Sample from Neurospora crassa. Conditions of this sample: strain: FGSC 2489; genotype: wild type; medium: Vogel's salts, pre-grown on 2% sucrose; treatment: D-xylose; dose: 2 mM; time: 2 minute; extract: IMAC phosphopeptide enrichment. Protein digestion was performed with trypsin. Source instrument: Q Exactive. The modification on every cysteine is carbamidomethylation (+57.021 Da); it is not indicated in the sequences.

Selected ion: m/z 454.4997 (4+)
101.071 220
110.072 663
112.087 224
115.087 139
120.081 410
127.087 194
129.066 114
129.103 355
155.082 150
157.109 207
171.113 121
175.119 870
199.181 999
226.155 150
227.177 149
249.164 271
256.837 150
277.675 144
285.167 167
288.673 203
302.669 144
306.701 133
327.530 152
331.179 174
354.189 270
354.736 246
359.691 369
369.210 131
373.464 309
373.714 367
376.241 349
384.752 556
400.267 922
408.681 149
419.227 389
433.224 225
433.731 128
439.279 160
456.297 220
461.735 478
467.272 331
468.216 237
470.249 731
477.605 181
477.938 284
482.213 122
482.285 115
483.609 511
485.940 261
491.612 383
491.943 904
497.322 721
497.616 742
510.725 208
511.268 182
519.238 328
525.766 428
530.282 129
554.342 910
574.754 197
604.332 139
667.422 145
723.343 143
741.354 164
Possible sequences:
1) ILPTRSS(ph)PDRRPLAR | possible
2) ILPTRS(ph)SPDRRPLAR | unlikely
3) ILPT(ph)RSSPDRRPLAR | unlikely
These differ only in where the modification sits.
Protein match: Spc7 kinetochore protein domain-containing protein (NCU03103, Q7SFZ1) | Measured neutral mass: 1813.970 Da
Identified fragments under the best match: y1 175.119; y4 456.297; y5^2 306.701; y6^2 384.752; y6^3 256.837; y8^3 327.530; b2 227.177; y1-H2O 157.109; y6-NH3^2 376.241; a2 199.181; R-NH3 immonium 112.087